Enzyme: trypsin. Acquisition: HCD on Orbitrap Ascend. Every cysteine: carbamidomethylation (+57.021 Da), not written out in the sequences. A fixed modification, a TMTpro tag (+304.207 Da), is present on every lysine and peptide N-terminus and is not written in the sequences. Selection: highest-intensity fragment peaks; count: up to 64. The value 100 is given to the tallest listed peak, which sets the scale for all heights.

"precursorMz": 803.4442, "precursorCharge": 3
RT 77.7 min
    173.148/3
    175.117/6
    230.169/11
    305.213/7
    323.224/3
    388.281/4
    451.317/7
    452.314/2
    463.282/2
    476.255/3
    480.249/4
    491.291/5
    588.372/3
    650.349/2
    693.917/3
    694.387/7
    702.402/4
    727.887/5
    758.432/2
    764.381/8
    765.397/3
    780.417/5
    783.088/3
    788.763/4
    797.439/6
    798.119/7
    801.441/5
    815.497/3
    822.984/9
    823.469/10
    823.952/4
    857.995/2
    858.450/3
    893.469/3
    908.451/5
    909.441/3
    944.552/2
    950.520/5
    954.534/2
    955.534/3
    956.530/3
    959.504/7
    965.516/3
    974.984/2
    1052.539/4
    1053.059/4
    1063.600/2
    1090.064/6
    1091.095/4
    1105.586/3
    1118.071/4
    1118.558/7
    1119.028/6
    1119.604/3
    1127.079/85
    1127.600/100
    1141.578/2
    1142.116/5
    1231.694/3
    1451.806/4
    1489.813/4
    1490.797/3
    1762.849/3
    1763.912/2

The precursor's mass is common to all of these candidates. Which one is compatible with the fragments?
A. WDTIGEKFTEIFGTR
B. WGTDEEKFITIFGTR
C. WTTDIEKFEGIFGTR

B fits best.

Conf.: strong, 90%
Peaks accounted for:
y1+	175.117
y4+	480.249
y6+	694.387
y8+	954.534
y9++	693.917
y10++	758.432
y14++	959.504
b1+	491.291
b4+	764.381
b7++	727.887
prec-H2O+++	797.439
cleaved tag	305.213
y8+ M+1	955.534
y8+ M+2	956.530